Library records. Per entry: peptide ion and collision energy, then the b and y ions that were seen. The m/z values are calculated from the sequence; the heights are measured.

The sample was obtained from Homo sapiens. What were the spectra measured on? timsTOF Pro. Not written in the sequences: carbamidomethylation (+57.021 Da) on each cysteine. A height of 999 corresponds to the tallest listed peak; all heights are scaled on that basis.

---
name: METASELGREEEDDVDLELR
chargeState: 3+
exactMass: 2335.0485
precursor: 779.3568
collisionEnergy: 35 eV
MZ: [261.090,362.138,433.175,520.207,530.330,645.357,744.425,787.868,796.823,819.355,844.410,859.452,908.932,952.448,974.479,987.966,1038.490,1103.011,1103.521]
intensity: [903,896,279,492,316,441,610,720,639,338,691,999,933,330,588,698,735,330,543]
ion: ["b2","b3","b4","b5","y4","y5","y6","y13(2+)","b14(2+)","b8","y14(2+)","y7","y15(2+)","y16(2+)","y8","y17(2+)","y18(2+)","y19(2+)","y9"]

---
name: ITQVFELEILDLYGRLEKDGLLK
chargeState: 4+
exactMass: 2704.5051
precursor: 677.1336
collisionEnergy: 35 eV
MZ: [343.198,401.737,430.302,545.329,564.840,589.334,646.372,673.424,702.914,718.377,760.428,816.970,831.461,873.512,938.033,960.504,994.575,1059.096,1073.588,1128.674,1132.630,1182.165]
intensity: [362,38,999,325,460,367,519,396,388,476,468,493,173,514,122,358,371,126,257,219,325,185]
ion: ["b3","y7(2+)","y4","y5","y10(2+)","b5","y11(2+)","y6","y12(2+)","b6","y13(2+)","y14(2+)","b7","y15(2+)","y16(2+)","b8","y17(2+)","y18(2+)","b9","y10","y19(2+)","y20(2+)"]

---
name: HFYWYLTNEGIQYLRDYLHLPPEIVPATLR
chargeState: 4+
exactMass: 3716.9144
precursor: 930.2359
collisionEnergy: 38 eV
MZ: [448.198,546.824,557.341,603.366,671.896,728.438,769.493,797.341,898.536,995.588,1092.641,1132.034,1188.576,1257.105,1313.647]
intensity: [370,999,346,535,220,279,165,256,362,322,181,232,271,244,83]
ion: ["b3","y10(2+)","y5","y11(2+)","y12(2+)","y13(2+)","y7","b5","y8","y9","y10","b17(2+)","b18(2+)","b19(2+)","b20(2+)"]

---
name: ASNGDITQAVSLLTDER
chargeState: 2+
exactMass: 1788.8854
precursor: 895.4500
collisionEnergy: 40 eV
MZ: [330.141,445.168,520.236,633.320,659.299,746.404,787.358,833.436,858.395,1003.542,1131.600,1157.580,1460.759]
intensity: [999,977,477,855,932,755,810,910,555,821,344,100,100]
ion: ["b4","b5","y4","y5","b7","y6","b8","y7","b9","y9","y10","b12","y13"]

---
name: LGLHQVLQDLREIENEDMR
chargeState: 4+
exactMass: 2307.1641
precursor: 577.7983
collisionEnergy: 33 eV
MZ: [306.159,549.314,550.229,648.383,652.817,664.272,774.360,822.957,880.436,1067.533]
intensity: [999,616,737,726,868,818,535,757,969,646]
ion: ["y2","b5","y4","b6","y10(2+)","y5","y12(2+)","b14(2+)","y14(2+)","b18(2+)"]

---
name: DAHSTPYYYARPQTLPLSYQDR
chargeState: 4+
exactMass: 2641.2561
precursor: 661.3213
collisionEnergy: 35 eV
MZ: [324.130,411.162,418.204,512.210,668.300,772.326,781.384,854.444,878.437,882.921,935.389]
intensity: [999,620,505,978,694,673,442,715,568,778,442]
ion: ["b3","b4","y3","b5","y5","b7","y6","y14(2+)","y7","b15(2+)","b8"]

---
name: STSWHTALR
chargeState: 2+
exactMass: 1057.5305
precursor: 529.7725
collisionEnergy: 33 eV
MZ: [288.203,359.240,460.288,597.347,783.426,870.458]
intensity: [506,862,294,999,725,233]
ion: ["y2","y3","y4","y5","y6","y7"]

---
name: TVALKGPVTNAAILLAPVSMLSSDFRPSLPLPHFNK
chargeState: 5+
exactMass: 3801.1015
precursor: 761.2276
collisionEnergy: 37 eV
MZ: [491.290,526.798,526.809,562.327,642.336,653.375,675.411,726.909,766.482,827.939,852.473,871.455,927.997,993.517,1037.033,1052.610,1086.567,1123.647,1135.094,1149.641,1170.612]
intensity: [587,866,664,238,377,734,384,210,377,349,999,692,328,426,608,685,482,245,496,468,943]
ion: ["b10(2+)","y9(2+)","b11(2+)","b12(2+)","y5","y11(2+)","b14(2+)","y12(2+)","b8","y14(2+)","y7","y15(2+)","y16(2+)","y17(2+)","y18(2+)","b11","y19(2+)","b12","y20(2+)","y10","y21(2+)"]

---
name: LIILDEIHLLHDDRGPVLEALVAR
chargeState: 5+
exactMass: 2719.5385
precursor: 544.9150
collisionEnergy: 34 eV
MZ: [345.224,458.309,529.346,590.862,648.375,658.388,705.889,771.472,774.418,830.960,887.502,947.556,967.594,975.544,1024.615,1273.721]
intensity: [999,264,376,363,644,463,484,575,324,324,372,471,234,48,359,346]
ion: ["y3","y4","y5","y11(2+)","y12(2+)","y6","y13(2+)","y7","y14(2+)","y15(2+)","y16(2+)","b8","y9","b17(2+)","y10","b23(2+)"]